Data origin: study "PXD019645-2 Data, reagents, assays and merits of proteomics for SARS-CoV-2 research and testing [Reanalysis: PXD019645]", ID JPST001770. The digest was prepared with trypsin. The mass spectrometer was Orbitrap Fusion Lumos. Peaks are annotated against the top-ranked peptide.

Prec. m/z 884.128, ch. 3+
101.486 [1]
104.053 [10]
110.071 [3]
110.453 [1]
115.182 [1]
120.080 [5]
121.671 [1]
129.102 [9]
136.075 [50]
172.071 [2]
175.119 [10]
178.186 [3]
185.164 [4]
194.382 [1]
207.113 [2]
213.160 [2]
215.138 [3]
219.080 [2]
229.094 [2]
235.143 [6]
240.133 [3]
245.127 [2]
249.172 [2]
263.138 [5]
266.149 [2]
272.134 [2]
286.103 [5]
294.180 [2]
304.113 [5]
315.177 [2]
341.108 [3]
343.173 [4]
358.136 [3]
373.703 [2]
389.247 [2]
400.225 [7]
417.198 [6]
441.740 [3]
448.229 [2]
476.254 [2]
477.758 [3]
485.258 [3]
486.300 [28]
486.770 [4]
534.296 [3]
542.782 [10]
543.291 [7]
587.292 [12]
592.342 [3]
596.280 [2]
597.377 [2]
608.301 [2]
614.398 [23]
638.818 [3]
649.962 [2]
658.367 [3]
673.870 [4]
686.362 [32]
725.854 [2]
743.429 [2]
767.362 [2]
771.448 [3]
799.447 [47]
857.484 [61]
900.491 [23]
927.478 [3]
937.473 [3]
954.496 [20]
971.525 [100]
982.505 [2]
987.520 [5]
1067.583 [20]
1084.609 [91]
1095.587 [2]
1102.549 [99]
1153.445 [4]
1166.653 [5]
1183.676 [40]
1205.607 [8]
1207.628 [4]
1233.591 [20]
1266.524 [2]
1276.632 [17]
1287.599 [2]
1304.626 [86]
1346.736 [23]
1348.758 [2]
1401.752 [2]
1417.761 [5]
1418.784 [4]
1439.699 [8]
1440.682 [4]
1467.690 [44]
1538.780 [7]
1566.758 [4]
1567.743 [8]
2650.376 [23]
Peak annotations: 175.12 -> y1+ | 389.25 -> y3+ | 486.30 -> y4+ | 614.40 -> y5+ | 857.48 -> y8+ | 971.53 -> y9+ | 1084.61 -> y10+ | 1183.68 -> y11+ | 592.34 -> y11++ | 1346.74 -> y12+ | 673.87 -> y12++ | 1417.76 -> y13+ | 272.13 -> b2+ | 343.17 -> b3+ | 587.29 -> b5+ | 686.36 -> b6+ | 799.45 -> b7+ | 400.23 -> b7++ | 900.49 -> b8+ | 987.52 -> b9+ | 1102.55 -> b10+ | 1233.59 -> b11+ | 1304.63 -> b12+ | 1467.69 -> b13+ | 1566.76 -> b14+ | 235.14 -> y4-NH3++ | 597.38 -> y5-NH3+ | 954.50 -> y9-NH3+ | 477.76 -> y9-NH3++ | 1067.58 -> y10-NH3+ | 534.30 -> y10-NH3++ | 1166.65 -> y11-NH3+ | 441.74 -> b8-H2O++ | 485.26 -> b9-H2O++ | 1287.60 -> b12-NH3+ | 315.18 -> a3+ | 658.37 -> a6+ | 771.45 -> a7+ | 1276.63 -> a12+ | 1439.70 -> a13+ | 172.07 -> internal-NG | 185.16 -> internal-VL-CO | 213.16 -> internal-VL | 215.14 -> internal-LT | 229.09 -> internal-NGG | 245.13 -> internal-PF | 263.14 -> internal-YV | 286.10 -> internal-TSD-H2O | 304.11 -> internal-TSD | 358.14 -> internal-NGGE | 417.20 -> internal-LTSD | 104.05 -> immonium M | 120.08 -> immonium F | 136.08 -> immonium Y
Leading candidate: DRAPFVLTSDMAYVINGGEKPTIR
Assignment confidence: 99%
Mods: none
Share of listed intensity explained: 86%
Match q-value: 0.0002
Stretches of unproven order: D1-R2, P4-F5, G17-E19, T22-I23